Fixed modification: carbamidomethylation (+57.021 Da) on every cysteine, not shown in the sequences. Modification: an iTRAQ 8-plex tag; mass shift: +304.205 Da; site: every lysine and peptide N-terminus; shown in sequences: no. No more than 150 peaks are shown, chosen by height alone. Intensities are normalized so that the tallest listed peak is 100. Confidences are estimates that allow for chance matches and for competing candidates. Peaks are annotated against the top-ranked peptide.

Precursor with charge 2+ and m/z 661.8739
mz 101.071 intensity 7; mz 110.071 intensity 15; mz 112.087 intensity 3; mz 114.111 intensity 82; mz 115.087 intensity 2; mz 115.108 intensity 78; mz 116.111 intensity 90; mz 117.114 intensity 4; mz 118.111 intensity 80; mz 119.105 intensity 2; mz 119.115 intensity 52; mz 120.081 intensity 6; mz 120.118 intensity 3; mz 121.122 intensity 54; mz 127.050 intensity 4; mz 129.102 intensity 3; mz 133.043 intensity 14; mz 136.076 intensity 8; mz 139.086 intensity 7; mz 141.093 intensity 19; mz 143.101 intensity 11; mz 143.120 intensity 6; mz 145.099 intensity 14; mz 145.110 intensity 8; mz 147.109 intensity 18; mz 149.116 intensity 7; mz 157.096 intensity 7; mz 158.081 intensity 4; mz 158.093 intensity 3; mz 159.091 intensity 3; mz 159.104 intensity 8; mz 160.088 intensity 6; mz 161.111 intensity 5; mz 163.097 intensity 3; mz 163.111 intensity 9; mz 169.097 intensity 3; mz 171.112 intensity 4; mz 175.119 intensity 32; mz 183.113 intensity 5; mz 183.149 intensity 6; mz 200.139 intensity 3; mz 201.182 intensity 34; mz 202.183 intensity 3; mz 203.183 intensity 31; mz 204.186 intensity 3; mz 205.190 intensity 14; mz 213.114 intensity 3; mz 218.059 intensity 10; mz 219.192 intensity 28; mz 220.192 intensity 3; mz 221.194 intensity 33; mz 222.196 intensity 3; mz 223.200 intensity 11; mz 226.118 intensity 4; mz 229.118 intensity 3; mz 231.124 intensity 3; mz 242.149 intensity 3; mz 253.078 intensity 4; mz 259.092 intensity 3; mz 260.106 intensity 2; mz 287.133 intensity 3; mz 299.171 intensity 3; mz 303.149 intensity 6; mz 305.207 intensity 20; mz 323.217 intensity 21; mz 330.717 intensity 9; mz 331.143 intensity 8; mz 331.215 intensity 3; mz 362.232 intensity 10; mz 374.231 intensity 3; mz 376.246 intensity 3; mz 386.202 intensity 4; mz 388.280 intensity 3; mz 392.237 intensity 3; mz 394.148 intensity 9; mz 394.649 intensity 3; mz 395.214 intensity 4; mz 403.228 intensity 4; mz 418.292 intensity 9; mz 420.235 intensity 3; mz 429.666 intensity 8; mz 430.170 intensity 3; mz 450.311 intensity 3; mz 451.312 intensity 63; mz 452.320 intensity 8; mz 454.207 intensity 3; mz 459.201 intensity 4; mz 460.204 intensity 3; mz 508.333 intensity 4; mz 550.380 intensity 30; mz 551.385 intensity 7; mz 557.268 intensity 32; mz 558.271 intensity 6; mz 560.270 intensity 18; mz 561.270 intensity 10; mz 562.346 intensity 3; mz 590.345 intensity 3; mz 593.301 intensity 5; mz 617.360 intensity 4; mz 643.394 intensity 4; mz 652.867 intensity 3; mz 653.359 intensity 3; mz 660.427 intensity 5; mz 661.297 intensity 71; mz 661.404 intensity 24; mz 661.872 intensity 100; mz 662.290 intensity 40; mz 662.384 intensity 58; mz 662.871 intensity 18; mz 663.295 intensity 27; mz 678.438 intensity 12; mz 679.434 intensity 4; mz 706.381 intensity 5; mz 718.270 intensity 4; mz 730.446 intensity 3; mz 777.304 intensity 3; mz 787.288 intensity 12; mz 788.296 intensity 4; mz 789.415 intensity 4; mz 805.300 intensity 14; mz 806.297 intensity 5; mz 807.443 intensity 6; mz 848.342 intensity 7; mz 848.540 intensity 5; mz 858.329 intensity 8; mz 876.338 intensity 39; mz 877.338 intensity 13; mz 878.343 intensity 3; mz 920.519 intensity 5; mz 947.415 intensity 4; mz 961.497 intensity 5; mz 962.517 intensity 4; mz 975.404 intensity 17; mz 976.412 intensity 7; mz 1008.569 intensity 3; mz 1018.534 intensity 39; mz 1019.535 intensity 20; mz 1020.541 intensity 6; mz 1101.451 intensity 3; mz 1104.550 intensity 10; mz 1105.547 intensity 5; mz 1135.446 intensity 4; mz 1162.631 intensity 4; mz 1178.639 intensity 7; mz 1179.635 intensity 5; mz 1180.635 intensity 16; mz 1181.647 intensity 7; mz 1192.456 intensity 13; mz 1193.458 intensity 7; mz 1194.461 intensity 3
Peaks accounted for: 175.12 y1+; 403.23 y3+; 617.36 y5+; 730.45 y6+; 961.50 y8+; 362.23 b1+; 593.30 b3+; 706.38 b4+; 807.44 b5+; 920.52 b6+; 158.09 y1-NH3+; 287.13 y2-NH3+; 386.20 y3-NH3+; 392.24 y7-H2O++; 789.42 b5-H2O+; 652.87 precursor-H2O++; 653.36 precursor-NH3++; 661.87 precursor++; 112.09 imm. R-NH3; 133.04 imm. C(cam); 114.11 reporter ion; 115.11 reporter ion; 116.11 reporter ion; 117.11 reporter ion; 118.11 reporter ion; 119.11 reporter ion; 119.12 reporter ion; 120.12 reporter ion; 121.12 reporter ion
Leading candidate: GCALTIVER [90%]
PTMs: only the fixed ones
Chemical formula: C49[13C]7H99N16[15N]O17S
Mass error: +0.1 ppm
Share of listed intensity explained: 34%
Bonds covered: 6 of 8
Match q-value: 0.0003
Source protein: Eukaryotic translation initiation factor 3 subunit C (C7M84_004867, A0A423TJI5)
Species: Penaeus vannamei
Observed mass: 1321.733 Da
Residues whose order the peaks leave open: C2-A3, V7-E8

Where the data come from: The biological source of the sample is Penaeus vannamei. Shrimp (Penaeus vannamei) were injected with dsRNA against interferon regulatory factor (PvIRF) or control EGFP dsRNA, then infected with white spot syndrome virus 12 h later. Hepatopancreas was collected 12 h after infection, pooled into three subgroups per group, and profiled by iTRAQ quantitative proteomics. Protease for the digest: trypsin. Spectra from Q Exactive HF.